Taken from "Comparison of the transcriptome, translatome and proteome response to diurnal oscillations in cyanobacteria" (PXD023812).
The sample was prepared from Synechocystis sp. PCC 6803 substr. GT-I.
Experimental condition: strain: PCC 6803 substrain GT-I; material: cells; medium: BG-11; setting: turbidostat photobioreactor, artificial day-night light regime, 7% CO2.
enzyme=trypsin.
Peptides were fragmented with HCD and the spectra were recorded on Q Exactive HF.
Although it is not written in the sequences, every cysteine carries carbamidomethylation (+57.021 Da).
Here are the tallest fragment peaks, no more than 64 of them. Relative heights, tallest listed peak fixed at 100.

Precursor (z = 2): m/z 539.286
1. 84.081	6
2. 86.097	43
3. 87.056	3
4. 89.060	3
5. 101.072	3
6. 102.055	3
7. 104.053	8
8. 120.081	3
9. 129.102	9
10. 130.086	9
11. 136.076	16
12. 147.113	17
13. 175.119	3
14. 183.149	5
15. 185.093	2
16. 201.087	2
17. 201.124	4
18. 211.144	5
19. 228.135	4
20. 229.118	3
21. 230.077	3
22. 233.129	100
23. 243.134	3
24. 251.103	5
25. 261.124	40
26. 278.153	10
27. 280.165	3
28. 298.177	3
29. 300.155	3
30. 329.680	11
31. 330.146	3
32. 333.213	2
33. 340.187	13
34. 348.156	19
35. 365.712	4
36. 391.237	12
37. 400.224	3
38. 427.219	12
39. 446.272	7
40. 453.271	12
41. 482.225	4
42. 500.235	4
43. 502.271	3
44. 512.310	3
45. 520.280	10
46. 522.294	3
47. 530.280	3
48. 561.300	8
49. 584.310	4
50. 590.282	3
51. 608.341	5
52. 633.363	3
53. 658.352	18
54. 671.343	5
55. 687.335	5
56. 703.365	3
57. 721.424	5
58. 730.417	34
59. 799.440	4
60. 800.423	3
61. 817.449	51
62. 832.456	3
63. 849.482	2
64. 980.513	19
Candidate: PYSPIELMK - 0.99
Mods: none; Share of listed intensity explained: 81%; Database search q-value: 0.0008; Source protein: CheY subfamily (sll1292, P73175); Protein's organism: Synechocystis sp.; Observed mass: 1076.557 Da; Order taken from the database: none
Assignments:
1. 84.081	6 = immonium K-NH3
2. 86.097	43 = immonium L/I
3. 87.056	3 = n/a
4. 89.060	3 = n/a
5. 101.072	3 = n/a
6. 102.055	3 = immonium E
7. 104.053	8 = immonium M
8. 120.081	3 = n/a
9. 129.102	9 = y1-H2O
10. 130.086	9 = y1-NH3
11. 136.076	16 = immonium Y
12. 147.113	17 = y1
13. 175.119	3 = n/a
14. 183.149	5 = internal-PI-CO
15. 185.093	2 = internal-SP
16. 201.087	2 = n/a
17. 201.124	4 = n/a
18. 211.144	5 = internal-PI
19. 228.135	4 = n/a
20. 229.118	3 = n/a
21. 230.077	3 = n/a
22. 233.129	100 = a2
23. 243.134	3 = internal-IE
24. 251.103	5 = internal-YS
25. 261.124	40 = b2
26. 278.153	10 = y2
27. 280.165	3 = internal-SPI-H2O
28. 298.177	3 = internal-SPI
29. 300.155	3 = n/a
30. 329.680	11 = n/a
31. 330.146	3 = b3-H2O
32. 333.213	2 = n/a
33. 340.187	13 = internal-PIE
34. 348.156	19 = b3
35. 365.712	4 = y6^2
36. 391.237	12 = y3
37. 400.224	3 = y7-H2O^2
38. 427.219	12 = internal-SPIE
39. 446.272	7 = n/a
40. 453.271	12 = internal-PIEL
41. 482.225	4 = n/a
42. 500.235	4 = n/a
43. 502.271	3 = y4-H2O
44. 512.310	3 = n/a
45. 520.280	10 = y4
46. 522.294	3 = n/a
47. 530.280	3 = parent-H2O^2
48. 561.300	8 = n/a
49. 584.310	4 = internal-PIELM
50. 590.282	3 = n/a
51. 608.341	5 = n/a
52. 633.363	3 = y5
53. 658.352	18 = n/a
54. 671.343	5 = n/a
55. 687.335	5 = b6
56. 703.365	3 = n/a
57. 721.424	5 = n/a
58. 730.417	34 = y6
59. 799.440	4 = y7-H2O
60. 800.423	3 = b7
61. 817.449	51 = y7
62. 832.456	3 = n/a
63. 849.482	2 = n/a
64. 980.513	19 = y8